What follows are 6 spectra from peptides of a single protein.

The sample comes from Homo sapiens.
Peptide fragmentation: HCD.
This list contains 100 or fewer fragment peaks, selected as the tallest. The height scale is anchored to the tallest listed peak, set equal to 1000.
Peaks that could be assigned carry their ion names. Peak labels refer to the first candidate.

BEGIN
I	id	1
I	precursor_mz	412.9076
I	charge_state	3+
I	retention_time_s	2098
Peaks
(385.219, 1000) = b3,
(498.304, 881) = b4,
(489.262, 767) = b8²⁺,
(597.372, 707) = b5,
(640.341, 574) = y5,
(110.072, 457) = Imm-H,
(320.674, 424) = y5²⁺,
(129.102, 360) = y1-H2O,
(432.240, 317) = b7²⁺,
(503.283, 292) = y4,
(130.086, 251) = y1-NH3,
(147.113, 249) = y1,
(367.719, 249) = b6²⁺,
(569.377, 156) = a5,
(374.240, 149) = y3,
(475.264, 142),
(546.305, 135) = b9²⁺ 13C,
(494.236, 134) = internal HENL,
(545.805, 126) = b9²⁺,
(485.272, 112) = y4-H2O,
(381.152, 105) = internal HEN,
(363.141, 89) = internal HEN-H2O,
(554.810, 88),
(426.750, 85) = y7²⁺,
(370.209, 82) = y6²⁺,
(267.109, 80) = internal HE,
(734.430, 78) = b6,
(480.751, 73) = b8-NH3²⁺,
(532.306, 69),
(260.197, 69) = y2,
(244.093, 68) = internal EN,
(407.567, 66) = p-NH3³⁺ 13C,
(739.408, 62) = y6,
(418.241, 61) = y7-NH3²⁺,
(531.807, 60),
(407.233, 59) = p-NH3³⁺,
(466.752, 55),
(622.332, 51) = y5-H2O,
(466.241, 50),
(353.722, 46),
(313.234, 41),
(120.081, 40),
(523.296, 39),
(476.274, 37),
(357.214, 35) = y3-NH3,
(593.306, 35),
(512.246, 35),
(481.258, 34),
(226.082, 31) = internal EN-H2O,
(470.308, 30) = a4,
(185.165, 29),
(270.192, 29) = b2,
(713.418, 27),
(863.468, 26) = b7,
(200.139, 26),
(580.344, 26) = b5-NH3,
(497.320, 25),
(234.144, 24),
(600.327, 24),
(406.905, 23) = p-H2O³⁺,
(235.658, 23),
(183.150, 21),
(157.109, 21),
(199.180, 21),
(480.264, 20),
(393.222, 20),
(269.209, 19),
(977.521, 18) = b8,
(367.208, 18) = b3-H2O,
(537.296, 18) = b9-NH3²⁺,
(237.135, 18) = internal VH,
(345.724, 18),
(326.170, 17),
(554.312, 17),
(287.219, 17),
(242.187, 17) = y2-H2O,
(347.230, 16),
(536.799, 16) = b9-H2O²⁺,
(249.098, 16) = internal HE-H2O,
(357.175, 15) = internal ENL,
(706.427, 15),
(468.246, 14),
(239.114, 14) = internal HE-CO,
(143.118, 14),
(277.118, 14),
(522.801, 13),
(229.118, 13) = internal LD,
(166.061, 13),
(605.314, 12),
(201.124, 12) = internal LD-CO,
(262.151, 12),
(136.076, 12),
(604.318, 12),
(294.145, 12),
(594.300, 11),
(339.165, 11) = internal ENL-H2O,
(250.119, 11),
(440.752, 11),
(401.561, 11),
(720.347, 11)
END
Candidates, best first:
1. RLDIVHENLK [99%]

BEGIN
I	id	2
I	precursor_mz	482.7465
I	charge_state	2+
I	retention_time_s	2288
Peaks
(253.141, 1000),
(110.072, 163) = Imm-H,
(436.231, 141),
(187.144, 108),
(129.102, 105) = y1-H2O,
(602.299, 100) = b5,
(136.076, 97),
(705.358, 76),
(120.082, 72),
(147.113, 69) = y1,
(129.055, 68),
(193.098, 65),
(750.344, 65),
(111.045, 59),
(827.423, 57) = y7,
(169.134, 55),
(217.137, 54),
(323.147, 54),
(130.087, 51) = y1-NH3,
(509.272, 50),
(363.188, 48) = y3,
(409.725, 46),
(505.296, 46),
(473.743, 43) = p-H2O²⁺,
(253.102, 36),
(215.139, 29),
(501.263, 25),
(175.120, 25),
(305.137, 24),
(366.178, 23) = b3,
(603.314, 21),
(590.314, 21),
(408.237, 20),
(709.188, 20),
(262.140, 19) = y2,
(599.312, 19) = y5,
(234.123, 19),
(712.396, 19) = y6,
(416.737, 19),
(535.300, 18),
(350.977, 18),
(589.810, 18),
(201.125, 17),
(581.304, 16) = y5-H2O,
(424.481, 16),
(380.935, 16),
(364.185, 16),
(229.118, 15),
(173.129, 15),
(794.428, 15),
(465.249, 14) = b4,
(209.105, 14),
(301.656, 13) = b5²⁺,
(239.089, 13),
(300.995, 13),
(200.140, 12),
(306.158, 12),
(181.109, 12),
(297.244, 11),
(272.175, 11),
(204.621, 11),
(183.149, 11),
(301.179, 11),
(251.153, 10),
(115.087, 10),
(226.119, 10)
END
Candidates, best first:
1. HDIVHTDK [99%]

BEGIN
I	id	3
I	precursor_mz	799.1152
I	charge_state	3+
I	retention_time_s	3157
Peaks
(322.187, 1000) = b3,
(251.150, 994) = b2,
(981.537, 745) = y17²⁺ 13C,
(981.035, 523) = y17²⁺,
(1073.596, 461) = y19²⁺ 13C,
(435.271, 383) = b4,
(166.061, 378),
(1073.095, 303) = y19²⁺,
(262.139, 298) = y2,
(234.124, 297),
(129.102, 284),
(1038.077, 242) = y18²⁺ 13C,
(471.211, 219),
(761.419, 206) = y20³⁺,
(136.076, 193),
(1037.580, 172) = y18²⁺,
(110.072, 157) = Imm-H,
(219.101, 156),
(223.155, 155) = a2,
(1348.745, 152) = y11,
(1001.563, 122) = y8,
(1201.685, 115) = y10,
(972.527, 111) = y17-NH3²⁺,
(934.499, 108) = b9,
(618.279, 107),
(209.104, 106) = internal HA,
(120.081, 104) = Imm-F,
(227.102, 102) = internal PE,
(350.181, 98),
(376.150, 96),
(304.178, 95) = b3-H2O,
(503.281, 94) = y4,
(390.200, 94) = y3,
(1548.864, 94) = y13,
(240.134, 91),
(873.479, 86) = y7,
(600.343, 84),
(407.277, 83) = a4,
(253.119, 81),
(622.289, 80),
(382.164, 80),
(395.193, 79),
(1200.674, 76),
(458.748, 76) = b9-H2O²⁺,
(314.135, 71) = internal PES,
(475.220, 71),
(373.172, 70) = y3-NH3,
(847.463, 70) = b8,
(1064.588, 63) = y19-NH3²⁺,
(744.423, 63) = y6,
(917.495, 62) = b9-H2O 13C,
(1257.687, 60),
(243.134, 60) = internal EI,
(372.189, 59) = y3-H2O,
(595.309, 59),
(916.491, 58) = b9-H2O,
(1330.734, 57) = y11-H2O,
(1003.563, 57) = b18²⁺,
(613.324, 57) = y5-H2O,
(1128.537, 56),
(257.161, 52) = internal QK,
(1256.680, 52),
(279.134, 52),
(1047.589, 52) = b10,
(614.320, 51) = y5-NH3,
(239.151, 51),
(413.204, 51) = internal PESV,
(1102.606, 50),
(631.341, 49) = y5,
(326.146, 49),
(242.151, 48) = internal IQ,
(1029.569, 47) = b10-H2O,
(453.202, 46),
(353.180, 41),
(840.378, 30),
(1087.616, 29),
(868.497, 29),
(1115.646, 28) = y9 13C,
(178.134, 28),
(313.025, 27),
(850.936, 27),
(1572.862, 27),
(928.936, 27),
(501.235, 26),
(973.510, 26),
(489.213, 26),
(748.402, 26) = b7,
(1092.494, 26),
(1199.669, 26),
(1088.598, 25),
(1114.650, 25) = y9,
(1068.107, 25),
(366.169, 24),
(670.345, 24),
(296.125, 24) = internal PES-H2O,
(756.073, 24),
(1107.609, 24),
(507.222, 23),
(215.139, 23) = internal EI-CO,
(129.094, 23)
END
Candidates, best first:
1. IHALPESVSIFSLKEIQLQKD [99%]

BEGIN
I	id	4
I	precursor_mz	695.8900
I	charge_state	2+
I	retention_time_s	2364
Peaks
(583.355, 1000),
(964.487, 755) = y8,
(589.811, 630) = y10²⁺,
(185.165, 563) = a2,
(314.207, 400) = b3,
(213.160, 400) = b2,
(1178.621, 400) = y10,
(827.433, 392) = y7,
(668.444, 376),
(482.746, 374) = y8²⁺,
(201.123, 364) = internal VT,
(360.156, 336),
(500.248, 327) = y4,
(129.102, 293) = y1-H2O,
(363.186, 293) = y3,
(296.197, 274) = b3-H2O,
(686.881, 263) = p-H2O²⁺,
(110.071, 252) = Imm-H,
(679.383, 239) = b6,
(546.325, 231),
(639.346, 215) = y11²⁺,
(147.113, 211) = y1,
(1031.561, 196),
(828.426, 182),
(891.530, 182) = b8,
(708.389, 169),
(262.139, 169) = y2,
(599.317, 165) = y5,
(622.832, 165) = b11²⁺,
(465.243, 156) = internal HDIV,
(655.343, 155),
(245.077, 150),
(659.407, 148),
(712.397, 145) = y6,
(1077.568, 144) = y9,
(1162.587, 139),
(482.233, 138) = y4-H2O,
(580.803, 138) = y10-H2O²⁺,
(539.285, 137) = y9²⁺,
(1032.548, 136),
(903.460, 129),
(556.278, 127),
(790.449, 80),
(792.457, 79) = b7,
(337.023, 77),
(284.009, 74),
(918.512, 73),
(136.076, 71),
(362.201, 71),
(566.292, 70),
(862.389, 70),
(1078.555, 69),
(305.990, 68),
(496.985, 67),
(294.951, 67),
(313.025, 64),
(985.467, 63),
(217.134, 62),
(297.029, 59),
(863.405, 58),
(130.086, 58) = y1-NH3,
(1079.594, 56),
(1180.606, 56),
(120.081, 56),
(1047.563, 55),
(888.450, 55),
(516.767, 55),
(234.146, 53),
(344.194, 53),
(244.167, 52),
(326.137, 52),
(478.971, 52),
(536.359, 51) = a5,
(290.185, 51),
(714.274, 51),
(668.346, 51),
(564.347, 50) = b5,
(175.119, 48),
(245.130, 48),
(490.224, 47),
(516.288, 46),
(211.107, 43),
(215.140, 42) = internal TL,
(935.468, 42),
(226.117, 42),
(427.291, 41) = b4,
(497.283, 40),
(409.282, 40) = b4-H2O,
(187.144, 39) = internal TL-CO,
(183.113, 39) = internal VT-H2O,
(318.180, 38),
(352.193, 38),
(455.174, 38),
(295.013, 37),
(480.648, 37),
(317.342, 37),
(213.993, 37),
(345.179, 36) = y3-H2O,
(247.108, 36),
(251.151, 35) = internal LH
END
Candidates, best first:
1. IVTLHDIVHTDK [99%]

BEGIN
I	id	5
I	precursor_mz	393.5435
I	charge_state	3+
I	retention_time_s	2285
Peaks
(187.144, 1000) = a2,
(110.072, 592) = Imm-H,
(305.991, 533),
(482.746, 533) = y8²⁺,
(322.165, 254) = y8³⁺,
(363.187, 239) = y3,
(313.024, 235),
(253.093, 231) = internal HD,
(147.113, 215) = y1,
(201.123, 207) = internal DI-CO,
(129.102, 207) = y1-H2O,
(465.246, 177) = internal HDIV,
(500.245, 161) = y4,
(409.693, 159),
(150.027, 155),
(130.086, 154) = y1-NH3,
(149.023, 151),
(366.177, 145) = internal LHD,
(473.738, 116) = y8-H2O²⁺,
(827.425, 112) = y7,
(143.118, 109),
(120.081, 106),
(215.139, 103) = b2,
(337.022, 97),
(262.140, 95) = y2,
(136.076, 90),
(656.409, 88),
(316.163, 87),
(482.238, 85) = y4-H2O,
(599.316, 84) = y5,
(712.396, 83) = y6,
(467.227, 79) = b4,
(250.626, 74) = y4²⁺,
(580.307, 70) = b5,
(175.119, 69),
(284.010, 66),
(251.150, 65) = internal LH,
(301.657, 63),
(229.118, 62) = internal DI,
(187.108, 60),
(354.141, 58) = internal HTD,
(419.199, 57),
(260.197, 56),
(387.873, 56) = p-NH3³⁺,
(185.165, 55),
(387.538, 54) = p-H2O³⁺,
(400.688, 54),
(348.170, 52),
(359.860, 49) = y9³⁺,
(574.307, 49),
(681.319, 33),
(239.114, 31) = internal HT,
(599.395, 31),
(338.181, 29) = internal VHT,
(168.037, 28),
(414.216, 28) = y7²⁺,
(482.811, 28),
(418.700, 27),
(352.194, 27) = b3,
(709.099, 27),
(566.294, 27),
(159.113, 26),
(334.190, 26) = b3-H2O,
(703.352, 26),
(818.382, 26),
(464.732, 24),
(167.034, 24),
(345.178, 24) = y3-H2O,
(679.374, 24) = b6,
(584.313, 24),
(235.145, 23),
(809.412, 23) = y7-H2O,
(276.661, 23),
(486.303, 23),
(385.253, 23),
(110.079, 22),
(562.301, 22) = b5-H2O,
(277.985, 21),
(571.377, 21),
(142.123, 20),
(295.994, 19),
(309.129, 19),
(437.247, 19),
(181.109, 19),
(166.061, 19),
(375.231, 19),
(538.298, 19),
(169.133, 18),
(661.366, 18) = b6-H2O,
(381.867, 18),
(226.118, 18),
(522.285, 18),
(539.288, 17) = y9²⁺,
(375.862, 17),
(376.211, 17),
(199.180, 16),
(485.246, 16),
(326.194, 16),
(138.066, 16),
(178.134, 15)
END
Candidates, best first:
1. TLHDIVHTDK [99%]

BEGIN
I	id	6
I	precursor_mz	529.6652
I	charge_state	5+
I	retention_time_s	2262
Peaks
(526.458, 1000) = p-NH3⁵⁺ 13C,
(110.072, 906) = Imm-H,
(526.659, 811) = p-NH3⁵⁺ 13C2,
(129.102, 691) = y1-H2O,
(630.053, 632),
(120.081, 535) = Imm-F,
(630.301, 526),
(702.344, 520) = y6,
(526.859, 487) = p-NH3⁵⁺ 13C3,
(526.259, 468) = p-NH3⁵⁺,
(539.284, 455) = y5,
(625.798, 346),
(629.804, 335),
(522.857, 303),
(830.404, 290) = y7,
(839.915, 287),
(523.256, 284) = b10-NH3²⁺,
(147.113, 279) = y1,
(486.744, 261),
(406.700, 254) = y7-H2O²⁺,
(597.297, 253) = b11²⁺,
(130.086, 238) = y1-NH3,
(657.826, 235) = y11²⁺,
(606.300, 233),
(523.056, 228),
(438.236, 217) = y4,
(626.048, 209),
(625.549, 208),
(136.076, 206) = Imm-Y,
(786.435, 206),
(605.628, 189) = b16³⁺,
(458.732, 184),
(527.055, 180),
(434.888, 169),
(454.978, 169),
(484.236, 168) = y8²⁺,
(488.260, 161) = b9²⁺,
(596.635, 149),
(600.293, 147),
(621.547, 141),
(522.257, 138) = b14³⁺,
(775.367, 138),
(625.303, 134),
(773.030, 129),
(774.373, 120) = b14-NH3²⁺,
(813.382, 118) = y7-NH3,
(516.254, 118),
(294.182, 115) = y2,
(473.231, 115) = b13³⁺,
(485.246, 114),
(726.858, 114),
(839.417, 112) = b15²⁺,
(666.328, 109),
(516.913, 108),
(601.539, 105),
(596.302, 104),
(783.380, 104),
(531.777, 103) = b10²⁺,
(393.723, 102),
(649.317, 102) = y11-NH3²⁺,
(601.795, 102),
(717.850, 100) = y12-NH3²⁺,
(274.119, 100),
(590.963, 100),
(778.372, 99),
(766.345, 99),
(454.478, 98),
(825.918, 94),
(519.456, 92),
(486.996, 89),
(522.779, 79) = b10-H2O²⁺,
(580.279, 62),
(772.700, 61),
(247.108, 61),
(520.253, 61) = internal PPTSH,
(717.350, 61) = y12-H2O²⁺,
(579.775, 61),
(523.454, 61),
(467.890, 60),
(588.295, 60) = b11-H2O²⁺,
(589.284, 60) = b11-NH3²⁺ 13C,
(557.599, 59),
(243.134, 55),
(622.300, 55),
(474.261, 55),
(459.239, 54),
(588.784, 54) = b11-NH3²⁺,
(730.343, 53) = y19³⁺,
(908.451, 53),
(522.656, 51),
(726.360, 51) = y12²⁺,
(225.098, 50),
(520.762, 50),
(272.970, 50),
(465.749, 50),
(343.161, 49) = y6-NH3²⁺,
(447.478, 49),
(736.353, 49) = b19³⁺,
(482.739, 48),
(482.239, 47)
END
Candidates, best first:
1. KNGRPPTSHSMHSFLHQYTGSFK [99%]

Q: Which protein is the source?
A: Cyclin-dependent kinase 17 (CDK17, Q00537).

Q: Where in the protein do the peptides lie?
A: KNGRPPTSHSMHSFLHQYTGSFK (44-66), RLDIVHENLK (93-102), IVTLHDIVHTDK (250-261), TLHDIVHTDK (252-261), HDIVHTDK (254-261), IHALPESVSIFSLKEIQLQKD (480-500).

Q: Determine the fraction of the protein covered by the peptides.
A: Sequence coverage: 66/523 residues, 13%.